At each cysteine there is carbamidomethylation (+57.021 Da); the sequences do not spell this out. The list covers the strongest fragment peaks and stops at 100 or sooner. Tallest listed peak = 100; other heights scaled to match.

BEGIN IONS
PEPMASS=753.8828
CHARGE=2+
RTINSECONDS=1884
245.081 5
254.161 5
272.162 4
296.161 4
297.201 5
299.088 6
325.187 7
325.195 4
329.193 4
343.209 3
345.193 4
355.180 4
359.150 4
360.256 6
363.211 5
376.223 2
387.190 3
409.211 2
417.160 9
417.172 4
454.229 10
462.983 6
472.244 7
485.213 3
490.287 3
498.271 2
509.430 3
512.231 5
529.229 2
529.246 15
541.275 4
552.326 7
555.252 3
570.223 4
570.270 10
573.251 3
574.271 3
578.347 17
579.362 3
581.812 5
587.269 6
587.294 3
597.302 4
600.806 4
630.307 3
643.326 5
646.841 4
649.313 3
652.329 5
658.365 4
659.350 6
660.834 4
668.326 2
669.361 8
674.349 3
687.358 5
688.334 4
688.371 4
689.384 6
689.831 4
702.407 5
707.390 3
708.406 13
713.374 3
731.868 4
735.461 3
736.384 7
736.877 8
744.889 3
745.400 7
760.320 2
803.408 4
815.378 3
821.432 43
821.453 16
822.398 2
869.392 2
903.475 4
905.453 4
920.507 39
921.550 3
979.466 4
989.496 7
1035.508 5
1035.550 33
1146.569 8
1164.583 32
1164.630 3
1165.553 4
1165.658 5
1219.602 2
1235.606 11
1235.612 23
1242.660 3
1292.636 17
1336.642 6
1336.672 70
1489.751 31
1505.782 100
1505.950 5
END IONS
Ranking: none found

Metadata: Material from Arabidopsis thaliana was analysed. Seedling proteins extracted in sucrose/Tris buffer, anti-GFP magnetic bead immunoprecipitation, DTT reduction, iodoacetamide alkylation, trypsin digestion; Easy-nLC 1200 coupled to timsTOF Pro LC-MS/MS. Protease: trypsin. Instrument = timsTOF Pro; fragmentation = CID.